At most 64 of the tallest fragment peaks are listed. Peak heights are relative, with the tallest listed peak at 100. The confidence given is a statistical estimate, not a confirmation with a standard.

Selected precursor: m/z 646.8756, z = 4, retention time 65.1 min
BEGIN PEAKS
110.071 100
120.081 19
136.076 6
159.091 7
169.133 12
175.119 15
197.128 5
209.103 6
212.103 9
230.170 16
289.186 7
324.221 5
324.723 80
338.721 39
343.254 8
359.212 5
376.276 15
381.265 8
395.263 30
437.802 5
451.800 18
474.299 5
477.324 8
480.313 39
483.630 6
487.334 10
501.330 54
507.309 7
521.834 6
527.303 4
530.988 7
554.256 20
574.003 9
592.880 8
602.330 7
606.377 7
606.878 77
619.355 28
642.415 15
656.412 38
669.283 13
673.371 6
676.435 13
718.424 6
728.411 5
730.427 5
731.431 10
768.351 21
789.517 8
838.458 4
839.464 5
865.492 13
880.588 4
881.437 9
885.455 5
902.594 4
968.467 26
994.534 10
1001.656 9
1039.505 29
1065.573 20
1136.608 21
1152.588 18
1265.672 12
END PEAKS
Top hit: [TMT6plex]-AK[TMT6plex]PFVPNVHAAEFVPSFLR
Assignment confidence: high, 99%
Alternative assignments: n/a
Calculated monoisotopic mass: 2583.4731 Da | Bond coverage: 11 of 18 | Source protein: Eukaryotic peptide chain release factor GTP-binding subunit ERF3A (Gspt1, Q8R050) | Taxon: Mus musculus | Specificity: one end was not made by the enzyme | Residues whose order the peaks leave open: A1-F4, P6-N7, P15-L18
Peak assignments:
BEGIN PEAKS
110.071 100 <imm. H>
120.081 19 <imm. F>
136.076 6 <unassigned>
159.091 7 <unassigned>
169.133 12 <internal-VP-CO>
175.119 15 <y1>
197.128 5 <internal-VP>
209.103 6 <internal-HA>
212.103 9 <internal-PN>
230.170 16 <intact tag>
289.186 7 <unassigned>
324.221 5 <unassigned>
324.723 80 <unassigned>
338.721 39 <unassigned>
343.254 8 <unassigned>
359.212 5 <unassigned>
376.276 15 <unassigned>
381.265 8 <unassigned>
395.263 30 <unassigned>
437.802 5 <unassigned>
451.800 18 <b4²⁺>
474.299 5 <unassigned>
477.324 8 <unassigned>
480.313 39 <unassigned>
483.630 6 <b9³⁺>
487.334 10 <unassigned>
501.330 54 <b5²⁺>
507.309 7 <b10³⁺>
521.834 6 <unassigned>
527.303 4 <unassigned>
530.988 7 <b11³⁺>
554.256 20 <unassigned>
574.003 9 <b12³⁺>
592.880 8 <unassigned>
602.330 7 <y5-NH3>
606.377 7 <unassigned>
606.878 77 <b7²⁺>
619.355 28 <y5>
642.415 15 <unassigned>
656.412 38 <b8²⁺>
669.283 13 <unassigned>
673.371 6 <unassigned>
676.435 13 <unassigned>
718.424 6 <y6>
728.411 5 <unassigned>
730.427 5 <unassigned>
731.431 10 <unassigned>
768.351 21 <unassigned>
789.517 8 <unassigned>
838.458 4 <unassigned>
839.464 5 <unassigned>
865.492 13 <y7>
880.588 4 <unassigned>
881.437 9 <unassigned>
885.455 5 <unassigned>
902.594 4 <b4>
968.467 26 <unassigned>
994.534 10 <y8>
1001.656 9 <b5>
1039.505 29 <unassigned>
1065.573 20 <y9>
1136.608 21 <y10>
1152.588 18 <unassigned>
1265.672 12 <unassigned>
END PEAKS

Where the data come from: The sample was sourced from Mus musculus. Cleaved with trypsin. Fragment spectra were generated by HCD and measured on Orbitrap Exploris 240.